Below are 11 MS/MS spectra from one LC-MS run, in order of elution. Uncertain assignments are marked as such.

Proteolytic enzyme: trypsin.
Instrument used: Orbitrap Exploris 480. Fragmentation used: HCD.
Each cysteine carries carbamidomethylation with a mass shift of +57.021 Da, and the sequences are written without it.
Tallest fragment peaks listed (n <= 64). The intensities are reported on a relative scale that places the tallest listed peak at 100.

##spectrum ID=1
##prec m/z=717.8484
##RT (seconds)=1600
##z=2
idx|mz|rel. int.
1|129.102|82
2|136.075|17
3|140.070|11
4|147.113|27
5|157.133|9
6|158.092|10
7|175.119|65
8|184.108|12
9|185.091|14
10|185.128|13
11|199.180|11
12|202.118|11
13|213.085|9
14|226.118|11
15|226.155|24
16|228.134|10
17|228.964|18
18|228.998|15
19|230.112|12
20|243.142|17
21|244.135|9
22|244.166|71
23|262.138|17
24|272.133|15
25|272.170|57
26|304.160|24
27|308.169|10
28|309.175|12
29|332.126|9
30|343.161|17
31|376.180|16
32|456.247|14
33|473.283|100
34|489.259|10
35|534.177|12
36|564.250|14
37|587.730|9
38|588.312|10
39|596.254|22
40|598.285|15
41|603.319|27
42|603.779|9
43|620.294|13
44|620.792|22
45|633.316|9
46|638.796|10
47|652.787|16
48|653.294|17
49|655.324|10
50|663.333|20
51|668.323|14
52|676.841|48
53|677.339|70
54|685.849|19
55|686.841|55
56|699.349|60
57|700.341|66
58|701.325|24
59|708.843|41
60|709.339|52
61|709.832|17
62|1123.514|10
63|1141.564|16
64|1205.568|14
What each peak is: nothing assigned
Shortlist: unidentified
Measured neutral mass: 1433.682 Da

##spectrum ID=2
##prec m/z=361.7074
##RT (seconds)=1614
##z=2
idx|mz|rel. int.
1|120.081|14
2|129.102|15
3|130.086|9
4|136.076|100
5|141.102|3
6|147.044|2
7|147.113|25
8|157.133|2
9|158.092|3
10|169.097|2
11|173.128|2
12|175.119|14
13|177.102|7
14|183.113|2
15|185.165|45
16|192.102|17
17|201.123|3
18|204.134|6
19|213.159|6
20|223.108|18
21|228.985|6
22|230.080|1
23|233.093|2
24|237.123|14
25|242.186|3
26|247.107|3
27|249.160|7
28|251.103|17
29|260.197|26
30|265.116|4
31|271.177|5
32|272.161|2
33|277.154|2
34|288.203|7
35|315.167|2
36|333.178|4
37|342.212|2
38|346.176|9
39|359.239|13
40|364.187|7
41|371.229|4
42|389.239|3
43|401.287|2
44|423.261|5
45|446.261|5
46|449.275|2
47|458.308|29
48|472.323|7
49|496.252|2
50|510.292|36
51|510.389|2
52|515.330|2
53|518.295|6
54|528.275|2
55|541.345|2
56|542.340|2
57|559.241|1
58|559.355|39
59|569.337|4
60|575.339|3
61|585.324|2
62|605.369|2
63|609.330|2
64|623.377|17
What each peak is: nothing assigned
Shortlist: no peptide assigned
Measured neutral mass: 721.400 Da

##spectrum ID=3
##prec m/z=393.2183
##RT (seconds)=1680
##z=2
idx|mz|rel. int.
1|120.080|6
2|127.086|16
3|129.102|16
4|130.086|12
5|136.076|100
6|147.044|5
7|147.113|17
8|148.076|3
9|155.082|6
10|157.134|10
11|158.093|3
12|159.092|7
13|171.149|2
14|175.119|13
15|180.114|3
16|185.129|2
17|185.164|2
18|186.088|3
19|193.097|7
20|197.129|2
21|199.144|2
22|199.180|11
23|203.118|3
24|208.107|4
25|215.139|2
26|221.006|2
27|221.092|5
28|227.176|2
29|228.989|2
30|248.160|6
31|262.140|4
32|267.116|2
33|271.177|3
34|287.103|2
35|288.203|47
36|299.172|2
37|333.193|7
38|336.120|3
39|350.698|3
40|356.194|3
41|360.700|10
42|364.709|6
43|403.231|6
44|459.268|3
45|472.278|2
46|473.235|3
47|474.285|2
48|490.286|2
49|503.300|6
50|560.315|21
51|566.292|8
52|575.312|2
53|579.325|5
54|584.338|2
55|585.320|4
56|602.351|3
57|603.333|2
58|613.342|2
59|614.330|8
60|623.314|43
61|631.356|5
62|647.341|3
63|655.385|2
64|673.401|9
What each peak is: {"147.11": "y1 +K", "333.19": "y2 +W", "503.30": "y4 +GL", "631.36": "y5 +Q", "364.71": "y6 2+ +P", "155.08": "b2 +GP", "129.10": "y1-H2O", "130.09": "y1-NH3", "614.33": "y5-NH3", "356.19": "y6-NH3 2+", "127.09": "a2", "159.09": "imm. W"}
Shortlist:
- GPQGLWK (prob. 0.90)
Mods: none | Chemical formula: C37H56N10O9 | Bonds covered: 5 of 6 | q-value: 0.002 | Measured neutral mass: 784.422 Da

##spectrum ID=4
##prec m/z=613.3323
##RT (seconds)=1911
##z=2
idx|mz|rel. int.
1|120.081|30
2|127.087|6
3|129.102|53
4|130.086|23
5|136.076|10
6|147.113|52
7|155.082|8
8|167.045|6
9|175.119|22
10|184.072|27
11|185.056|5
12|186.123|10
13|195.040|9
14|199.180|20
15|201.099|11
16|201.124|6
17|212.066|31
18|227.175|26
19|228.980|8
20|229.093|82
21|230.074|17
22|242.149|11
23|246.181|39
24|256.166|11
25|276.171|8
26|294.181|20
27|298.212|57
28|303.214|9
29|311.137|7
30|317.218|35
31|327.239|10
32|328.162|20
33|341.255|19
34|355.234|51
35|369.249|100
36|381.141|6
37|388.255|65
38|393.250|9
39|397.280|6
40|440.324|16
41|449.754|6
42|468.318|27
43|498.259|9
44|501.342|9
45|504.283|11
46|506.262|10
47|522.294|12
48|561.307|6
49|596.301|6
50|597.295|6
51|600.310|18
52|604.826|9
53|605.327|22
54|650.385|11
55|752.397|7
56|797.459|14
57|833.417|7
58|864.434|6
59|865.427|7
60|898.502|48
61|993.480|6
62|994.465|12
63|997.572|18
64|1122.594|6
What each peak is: {"147.11": "y1 +K", "294.18": "y2 +F", "393.25": "y3 +V", "650.39": "y5 +EK", "797.46": "y6 +F", "833.42": "b6", "129.10": "y1-H2O", "130.09": "y1-NH3", "276.17": "y2-H2O", "604.83": "p-NH3 2+", "120.08": "imm. F"}
Shortlist:
- IWEFEKVFK (prob. 0.70)
Measured neutral mass: 1224.650 Da

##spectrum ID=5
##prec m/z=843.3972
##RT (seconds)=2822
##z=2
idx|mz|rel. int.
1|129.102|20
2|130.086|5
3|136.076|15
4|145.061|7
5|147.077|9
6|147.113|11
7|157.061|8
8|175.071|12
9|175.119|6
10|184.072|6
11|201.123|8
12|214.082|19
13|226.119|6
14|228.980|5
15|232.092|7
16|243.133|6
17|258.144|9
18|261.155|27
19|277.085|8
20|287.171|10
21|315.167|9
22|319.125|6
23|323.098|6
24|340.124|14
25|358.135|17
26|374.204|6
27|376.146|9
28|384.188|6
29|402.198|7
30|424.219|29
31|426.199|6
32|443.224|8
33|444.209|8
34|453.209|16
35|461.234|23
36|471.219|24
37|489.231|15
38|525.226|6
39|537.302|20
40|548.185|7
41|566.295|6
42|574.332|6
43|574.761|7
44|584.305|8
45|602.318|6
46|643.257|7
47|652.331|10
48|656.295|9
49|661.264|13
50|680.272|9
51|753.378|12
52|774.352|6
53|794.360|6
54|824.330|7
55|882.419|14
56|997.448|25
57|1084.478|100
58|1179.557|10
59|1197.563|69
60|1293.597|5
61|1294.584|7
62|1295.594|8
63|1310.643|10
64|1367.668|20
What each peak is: nothing assigned
Shortlist: unknown
Measured neutral mass: 1684.780 Da

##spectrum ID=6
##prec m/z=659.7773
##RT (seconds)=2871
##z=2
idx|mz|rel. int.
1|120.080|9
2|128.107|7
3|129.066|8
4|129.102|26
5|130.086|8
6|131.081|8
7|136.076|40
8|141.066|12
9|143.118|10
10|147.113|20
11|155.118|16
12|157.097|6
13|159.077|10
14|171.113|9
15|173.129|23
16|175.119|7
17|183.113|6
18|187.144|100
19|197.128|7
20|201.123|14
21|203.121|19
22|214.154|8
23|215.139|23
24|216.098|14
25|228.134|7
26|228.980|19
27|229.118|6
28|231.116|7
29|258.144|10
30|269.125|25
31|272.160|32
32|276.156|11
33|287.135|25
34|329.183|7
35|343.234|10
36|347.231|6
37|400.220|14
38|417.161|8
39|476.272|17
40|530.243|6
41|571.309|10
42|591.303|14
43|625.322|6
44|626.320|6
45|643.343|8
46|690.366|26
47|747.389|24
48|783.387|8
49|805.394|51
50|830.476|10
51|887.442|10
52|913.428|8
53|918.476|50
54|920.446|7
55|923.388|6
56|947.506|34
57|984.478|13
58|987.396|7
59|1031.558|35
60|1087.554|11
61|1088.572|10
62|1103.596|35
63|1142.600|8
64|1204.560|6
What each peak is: {"147.11": "y1 +K", "987.40": "y8", "201.12": "b2 +VT", "129.10": "y1-H2O", "130.09": "y1-NH3", "923.39": "y8-CH4SO", "183.11": "b2-H2O", "173.13": "a2", "120.08": "imm. F"}
Shortlist:
- VTMDDFM(+15.99)NAMK (prob. 0.50)
- VTMDDFMNAM(+15.99)K (prob. 0.35)
Positional isomers that this scan does not fully resolve.
Measured neutral mass: 1317.540 Da
Likely co-fragmented peptide: TIGVSIGDEVTVK (2+, m/z 659.37): b2 215.14, b3 272.16, y3 347.23, y6 690.37, y7 747.39, y9 947.51, y11 1103.60

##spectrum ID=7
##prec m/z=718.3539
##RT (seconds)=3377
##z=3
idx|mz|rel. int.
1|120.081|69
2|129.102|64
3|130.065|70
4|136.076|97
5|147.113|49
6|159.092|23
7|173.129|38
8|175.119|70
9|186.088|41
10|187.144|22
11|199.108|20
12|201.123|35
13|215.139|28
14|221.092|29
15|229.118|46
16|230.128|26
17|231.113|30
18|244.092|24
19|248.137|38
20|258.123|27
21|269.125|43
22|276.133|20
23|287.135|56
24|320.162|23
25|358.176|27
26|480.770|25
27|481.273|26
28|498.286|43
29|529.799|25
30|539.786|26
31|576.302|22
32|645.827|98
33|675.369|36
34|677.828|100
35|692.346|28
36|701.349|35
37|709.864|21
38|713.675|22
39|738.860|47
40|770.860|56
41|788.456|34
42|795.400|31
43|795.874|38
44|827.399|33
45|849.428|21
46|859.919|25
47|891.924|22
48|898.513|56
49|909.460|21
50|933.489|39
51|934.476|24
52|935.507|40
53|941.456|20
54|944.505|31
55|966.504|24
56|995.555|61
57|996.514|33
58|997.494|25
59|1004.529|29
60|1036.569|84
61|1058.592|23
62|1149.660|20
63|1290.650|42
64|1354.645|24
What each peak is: nothing assigned
Shortlist: no confident match
Measured neutral mass: 2152.040 Da

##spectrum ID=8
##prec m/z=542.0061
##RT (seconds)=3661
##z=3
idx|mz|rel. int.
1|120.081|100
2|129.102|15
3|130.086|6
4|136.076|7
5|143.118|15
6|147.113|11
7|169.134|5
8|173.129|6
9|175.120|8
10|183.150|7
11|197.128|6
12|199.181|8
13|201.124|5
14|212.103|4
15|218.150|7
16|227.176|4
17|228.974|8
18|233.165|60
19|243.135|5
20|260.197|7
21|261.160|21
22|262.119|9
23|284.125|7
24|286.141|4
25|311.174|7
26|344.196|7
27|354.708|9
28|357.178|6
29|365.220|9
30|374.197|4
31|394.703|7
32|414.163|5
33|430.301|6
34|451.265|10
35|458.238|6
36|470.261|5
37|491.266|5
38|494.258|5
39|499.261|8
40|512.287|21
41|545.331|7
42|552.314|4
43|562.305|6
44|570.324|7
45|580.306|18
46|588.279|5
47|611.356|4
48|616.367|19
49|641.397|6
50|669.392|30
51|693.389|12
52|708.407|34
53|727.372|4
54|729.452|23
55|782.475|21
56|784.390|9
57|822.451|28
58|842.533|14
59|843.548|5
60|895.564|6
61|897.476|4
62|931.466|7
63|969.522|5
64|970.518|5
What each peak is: {"147.11": "y1 +K", "260.20": "y2 +I", "430.30": "y4 +GL", "545.33": "y5 +D", "616.37": "y6 +A", "729.45": "y7 +L", "842.53": "y8 +L", "669.39": "b7", "782.48": "b8 +I", "895.56": "b9 +L", "129.10": "y1-H2O", "130.09": "y1-NH3", "451.27": "b5-H2O", "641.40": "a7", "286.14": "int(DGL)", "357.18": "int(LADG)"}
Shortlist:
- SVKPGSIILLADGLIK (prob. 0.99)
Mods: none | Chemical formula: C75H134N18O21 | Bonds covered: 8 of 15 | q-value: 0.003 | Measured neutral mass: 1622.996 Da

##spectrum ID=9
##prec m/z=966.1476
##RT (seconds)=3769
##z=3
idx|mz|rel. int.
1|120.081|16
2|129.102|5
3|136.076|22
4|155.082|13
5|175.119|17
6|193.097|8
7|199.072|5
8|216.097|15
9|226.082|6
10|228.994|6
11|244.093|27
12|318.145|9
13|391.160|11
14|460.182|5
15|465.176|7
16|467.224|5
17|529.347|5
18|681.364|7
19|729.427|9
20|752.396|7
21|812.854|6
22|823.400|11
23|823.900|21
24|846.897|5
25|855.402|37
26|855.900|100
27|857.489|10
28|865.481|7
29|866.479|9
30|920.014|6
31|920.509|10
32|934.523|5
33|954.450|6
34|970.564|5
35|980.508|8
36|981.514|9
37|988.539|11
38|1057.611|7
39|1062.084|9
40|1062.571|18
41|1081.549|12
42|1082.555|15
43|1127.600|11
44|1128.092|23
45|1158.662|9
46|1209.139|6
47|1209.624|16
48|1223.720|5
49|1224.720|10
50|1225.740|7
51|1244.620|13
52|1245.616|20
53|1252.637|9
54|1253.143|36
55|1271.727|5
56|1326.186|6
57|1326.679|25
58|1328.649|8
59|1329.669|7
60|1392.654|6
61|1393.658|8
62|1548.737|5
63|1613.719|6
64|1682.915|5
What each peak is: nothing assigned
Shortlist: none found
Measured neutral mass: 2895.421 Da

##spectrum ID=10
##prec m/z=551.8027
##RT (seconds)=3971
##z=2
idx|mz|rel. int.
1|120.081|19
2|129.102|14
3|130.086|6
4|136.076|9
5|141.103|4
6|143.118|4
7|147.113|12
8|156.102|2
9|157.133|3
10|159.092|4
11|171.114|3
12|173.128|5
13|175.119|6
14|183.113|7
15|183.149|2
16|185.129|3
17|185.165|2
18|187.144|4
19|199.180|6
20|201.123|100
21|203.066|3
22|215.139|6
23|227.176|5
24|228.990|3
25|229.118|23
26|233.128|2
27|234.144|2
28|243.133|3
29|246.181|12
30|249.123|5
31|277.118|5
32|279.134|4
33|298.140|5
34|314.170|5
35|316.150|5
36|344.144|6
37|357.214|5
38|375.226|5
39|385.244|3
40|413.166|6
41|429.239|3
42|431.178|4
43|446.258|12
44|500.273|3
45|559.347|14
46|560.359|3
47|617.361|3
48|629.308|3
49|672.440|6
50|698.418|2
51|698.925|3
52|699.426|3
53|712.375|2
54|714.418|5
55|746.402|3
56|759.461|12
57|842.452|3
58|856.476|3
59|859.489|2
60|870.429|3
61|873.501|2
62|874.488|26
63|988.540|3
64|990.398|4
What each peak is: {"147.11": "y1 +K", "246.18": "y2 +V", "375.23": "y3 +E", "874.49": "y7", "229.12": "b2 +LD", "357.21": "b3 +K", "129.10": "y1-H2O", "130.09": "y1-NH3", "856.48": "y7-H2O", "429.24": "y7-NH3 2+", "201.12": "a2", "215.14": "int(EI-CO)", "243.13": "int(EI)", "500.27": "int(KEIE)"}
Shortlist:
- LDKEIEEVK (prob. 0.90)
Mods: none | Chemical formula: C48H83N11O18 | Bonds covered: 5 of 8 | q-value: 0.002 | Measured neutral mass: 1101.591 Da

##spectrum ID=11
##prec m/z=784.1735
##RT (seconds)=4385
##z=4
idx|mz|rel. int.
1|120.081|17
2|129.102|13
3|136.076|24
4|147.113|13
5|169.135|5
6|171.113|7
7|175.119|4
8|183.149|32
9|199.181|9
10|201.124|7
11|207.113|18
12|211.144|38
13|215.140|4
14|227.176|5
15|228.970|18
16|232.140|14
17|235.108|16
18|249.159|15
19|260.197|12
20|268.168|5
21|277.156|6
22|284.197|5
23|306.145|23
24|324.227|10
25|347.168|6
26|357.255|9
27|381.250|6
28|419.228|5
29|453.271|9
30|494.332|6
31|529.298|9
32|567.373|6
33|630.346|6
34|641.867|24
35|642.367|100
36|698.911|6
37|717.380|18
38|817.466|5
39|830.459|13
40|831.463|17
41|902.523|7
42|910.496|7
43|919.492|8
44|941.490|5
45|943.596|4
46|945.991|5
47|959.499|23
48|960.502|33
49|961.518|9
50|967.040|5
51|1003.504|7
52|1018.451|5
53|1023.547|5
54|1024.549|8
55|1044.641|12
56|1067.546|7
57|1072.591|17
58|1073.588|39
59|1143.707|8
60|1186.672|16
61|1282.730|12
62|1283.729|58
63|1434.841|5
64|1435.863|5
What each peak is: nothing assigned
Shortlist: no confident match
Measured neutral mass: 3132.665 Da